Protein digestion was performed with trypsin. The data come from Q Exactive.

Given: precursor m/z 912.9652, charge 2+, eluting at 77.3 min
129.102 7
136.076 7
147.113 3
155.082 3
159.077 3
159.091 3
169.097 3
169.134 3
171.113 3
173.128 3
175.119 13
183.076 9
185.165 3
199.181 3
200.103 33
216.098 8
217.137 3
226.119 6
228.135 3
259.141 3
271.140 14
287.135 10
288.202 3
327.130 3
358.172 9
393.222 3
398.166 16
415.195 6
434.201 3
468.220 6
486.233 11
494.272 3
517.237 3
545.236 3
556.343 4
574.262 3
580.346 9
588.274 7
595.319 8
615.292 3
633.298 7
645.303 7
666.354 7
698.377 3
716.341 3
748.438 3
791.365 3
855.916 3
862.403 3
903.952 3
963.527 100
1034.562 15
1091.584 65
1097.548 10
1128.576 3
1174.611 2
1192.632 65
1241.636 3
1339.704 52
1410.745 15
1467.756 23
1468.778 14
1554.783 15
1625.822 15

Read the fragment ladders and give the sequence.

The precursor, m/z 912.9652 with charge state 2+, has neutral mass 1823.916 Da.

y ladder (C-terminus first), start = water + proton (19.018):
y1 175.119: +156.101 = R
y3 393.222: +218.103 = a gap consistent with A + F
y4 494.272: +101.050 = T
y5 595.319: +101.047 = T
y6 666.354: +71.035 = A
y ion 963.527: +297.173 = an unresolved gap
y ion 1034.562: +71.035 = A
y ion 1091.584: +57.022 = G
y ion 1192.632: +101.048 = T
y ion 1339.704: +147.072 = F
y ion 1410.745: +71.041 = A
y ion 1467.756: +57.011 = G
y ion 1554.783: +87.027 = S
y ion 1625.822: +71.039 = A
Whole peptide (MH+) minus the last y ion: 199.10 = a gap consistent with A + Q

b ladder, starting at 1.007 for a proton, read from the N-terminus:
b2 200.103: +199.096 = a gap consistent with A + Q
b3 271.140: +71.037 = A
b4 358.172: +87.032 = S
b5 415.195: +57.023 = G
b6 486.233: +71.038 = A
b7 633.298: +147.065 = F
b9 791.365: +158.067 = a gap consistent with A + S, or G + T
b10 862.403: +71.038 = A

What the steps support is <gap 199.096>ASGAFTGA<gap 297.173>ATT<gap 218.103>R; they leave the rest open.

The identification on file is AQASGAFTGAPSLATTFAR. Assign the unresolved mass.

AQ accounts for the 199.096 gap (calc. 199.096).
PSL accounts for the 297.173 gap (calc. 297.169).
FA accounts for the 218.103 gap (calc. 218.106).
Its calculated mass is 1823.917 Da, and the precursor gives 1823.916.

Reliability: 99%
Ion assignments: [(175.12, "y1"), (393.22, "y3"), (494.27, "y4"), (595.32, "y5"), (666.35, "y6"), (963.53, "y9"), (1034.56, "y10"), (1091.58, "y11"), (1192.63, "y12"), (1339.70, "y13"), (1410.75, "y14"), (1467.76, "y15"), (1554.78, "y16"), (1625.82, "y17"), (200.10, "b2"), (271.14, "b3"), (358.17, "b4"), (415.20, "b5"), (486.23, "b6"), (633.30, "b7"), (791.37, "b9"), (862.40, "b10"), (1174.61, "y12-H2O"), (183.08, "b2-NH3"), (398.17, "b5-NH3"), (468.22, "b6-H2O"), (615.29, "b7-H2O"), (716.34, "b8-H2O"), (903.95, "precursor-H2O^2"), (159.08, "int(AS)"), (169.10, "int(AP)"), (216.10, "int(ASG)"), (226.12, "int(GAP)"), (287.14, "int(QAS)")]